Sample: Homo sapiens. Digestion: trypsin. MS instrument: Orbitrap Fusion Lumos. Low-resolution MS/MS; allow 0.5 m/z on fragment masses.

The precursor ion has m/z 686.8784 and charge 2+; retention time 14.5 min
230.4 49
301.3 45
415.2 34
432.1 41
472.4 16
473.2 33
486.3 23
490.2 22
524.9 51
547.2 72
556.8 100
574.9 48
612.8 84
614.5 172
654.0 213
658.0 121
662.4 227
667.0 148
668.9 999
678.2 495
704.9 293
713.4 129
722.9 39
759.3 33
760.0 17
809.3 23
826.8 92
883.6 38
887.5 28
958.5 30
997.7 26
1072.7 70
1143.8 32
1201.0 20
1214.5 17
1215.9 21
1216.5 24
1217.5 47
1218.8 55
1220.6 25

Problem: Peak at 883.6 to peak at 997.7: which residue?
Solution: Subtraction gives 114.1, which matches the residue mass of asparagine (N) (114.0).

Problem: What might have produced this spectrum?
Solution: {"(tmt)-ANAQVLGNNSR": 0.99}

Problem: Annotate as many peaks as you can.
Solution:
  301.3 b1
  415.2 b2
  472.4 y4-H2O
  473.2 y4-NH3
  486.3 b3
  490.2 y4
  547.2 y5
  614.5 b4
  678.2 parent-H2O²⁺
  713.4 b5
  759.3 y7
  826.8 b6
  883.6 b7
  887.5 y8
  958.5 y9
  997.7 b8
  1072.7 y10

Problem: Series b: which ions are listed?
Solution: b1, b2, b3, b4, b5, b6, b7 and b8.